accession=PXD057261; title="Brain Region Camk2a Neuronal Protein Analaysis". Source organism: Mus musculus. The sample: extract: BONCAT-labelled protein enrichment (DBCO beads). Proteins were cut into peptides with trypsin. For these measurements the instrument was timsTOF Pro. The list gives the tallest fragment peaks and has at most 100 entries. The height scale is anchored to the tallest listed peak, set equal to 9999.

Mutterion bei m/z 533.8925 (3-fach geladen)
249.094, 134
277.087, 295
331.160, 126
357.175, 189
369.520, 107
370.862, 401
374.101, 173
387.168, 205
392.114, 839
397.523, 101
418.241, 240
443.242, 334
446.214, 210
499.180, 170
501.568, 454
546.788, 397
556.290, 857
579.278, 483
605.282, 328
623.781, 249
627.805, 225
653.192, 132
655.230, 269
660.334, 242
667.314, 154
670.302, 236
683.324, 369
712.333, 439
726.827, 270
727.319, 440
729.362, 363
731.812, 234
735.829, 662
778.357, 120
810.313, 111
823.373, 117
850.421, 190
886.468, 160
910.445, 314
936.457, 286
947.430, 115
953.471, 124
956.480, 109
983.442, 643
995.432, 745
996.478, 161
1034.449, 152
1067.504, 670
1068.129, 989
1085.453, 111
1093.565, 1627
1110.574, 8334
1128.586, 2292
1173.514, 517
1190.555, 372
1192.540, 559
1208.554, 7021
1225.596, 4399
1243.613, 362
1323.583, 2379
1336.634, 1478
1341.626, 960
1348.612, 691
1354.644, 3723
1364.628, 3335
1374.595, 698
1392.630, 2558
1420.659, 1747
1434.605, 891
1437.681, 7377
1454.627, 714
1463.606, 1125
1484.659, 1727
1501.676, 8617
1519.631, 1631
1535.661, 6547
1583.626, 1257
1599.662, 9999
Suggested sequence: M(ox)EDPQRS(ph)QNKDR
Confidence in the match: 0.95
Mods: oxidation on M1 and phosphorylation on S7
Chemical formula: C58H99N22O27PS
Calculated mass: 1598.6508 Da
Error: +3.0 ppm
Backbone bonds with an ion: 7 of 11
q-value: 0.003
Protein match: Ephexin-1 (Ngef, Q8CHT1)
Peak annotations:
* 418.241 = y3
* 660.334 = y5
* 983.442 = y7
* 1208.554 = y9
* 1323.583 = y10
* 726.827 = y11++
* 277.087 = b2
* 392.114 = b3
* 387.168 = b6++
* 729.362 = y6-H3PO4
* 810.313 = y6-NH3
* 443.242 = y7-H3PO4++
* 1110.574 = y9-H3PO4
* 1190.555 = y9-H2O
* 1225.596 = y10-H3PO4
* 1354.644 = y11-H3PO4
* 1434.605 = y11-H2O
* 374.101 = b3-H2O
* 249.094 = a2
* 1599.662 = prec